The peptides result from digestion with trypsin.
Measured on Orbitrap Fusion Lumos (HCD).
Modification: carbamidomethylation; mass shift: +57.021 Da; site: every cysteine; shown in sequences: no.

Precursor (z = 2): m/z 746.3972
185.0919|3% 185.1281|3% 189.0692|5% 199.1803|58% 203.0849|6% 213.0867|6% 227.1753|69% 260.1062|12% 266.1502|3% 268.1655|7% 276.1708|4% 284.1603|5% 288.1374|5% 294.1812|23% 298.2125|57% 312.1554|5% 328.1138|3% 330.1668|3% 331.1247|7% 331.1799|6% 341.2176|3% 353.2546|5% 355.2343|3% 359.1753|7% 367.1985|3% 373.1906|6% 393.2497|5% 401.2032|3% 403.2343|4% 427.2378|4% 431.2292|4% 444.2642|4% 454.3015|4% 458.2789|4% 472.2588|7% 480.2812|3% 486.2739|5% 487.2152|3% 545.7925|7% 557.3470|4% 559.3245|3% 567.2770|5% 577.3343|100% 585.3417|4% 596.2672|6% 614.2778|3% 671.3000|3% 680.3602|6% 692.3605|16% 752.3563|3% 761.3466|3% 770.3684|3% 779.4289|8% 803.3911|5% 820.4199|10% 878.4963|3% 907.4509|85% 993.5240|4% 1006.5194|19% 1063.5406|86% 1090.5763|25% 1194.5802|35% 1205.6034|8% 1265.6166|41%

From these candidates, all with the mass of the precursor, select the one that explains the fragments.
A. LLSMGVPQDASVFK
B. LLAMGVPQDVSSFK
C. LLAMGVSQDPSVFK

The answer is C. Matched b and y ions per candidate: 5 for A, 10 for B and 15 for C.

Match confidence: 99%
Peak identities: internal-PS 185.0919, internal-LA 185.1281, internal-MG 189.0692, a2 199.1803, internal-AM 203.0849, internal-DP 213.0867, b2 227.1753, internal-AMG 260.1062, internal-PSV-H2O 266.1502, y2-H2O 276.1708, internal-PSV 284.1603, internal-MGV 288.1374, y2 294.1812, b3 298.2125, internal-SQD 331.1247, internal-AMGV 359.1753, internal-LAMG 373.1906, y3 393.2497, internal-PSVF 431.2292, a5 458.2789, y4 480.2812, b5 486.2739, a6 557.3470, y5-H2O 559.3245, y5 577.3343, b6 585.3417, y6 692.3605, y7-NH3 803.3911, y7 820.4199, y8 907.4509, y9 1006.5194, y10 1063.5406, y11 1194.5802, y12 1265.6166